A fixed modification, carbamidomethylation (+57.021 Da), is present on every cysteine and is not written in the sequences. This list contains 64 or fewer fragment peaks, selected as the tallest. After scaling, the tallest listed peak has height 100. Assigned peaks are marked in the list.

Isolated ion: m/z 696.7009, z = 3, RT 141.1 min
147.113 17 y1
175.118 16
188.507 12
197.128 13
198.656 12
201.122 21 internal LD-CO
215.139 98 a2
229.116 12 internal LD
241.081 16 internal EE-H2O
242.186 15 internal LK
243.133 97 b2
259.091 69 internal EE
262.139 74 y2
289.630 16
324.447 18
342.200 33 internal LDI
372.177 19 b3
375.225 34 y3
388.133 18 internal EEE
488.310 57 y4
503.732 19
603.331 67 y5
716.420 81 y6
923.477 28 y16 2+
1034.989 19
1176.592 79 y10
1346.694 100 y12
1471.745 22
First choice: IEEELKGICNSVLDILDK
Confidence: high, 99%
PTMs: only the fixed ones
Precursor error: -0.6 ppm
Explained intensity: 86%
Taxon: Mytilus edulis
Order not fixed by the main ion series: I1-E2, E4-K6, G7-I8, C9-V12

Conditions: The biological source of the sample is Mytilus edulis. Recorded for this sample: material: digestive gland mitochondria; extract: phosphoprotein enrichment; treatment: normoxic control. The peptides come from proteins digested with trypsin. The mass spectrometer was Q Exactive.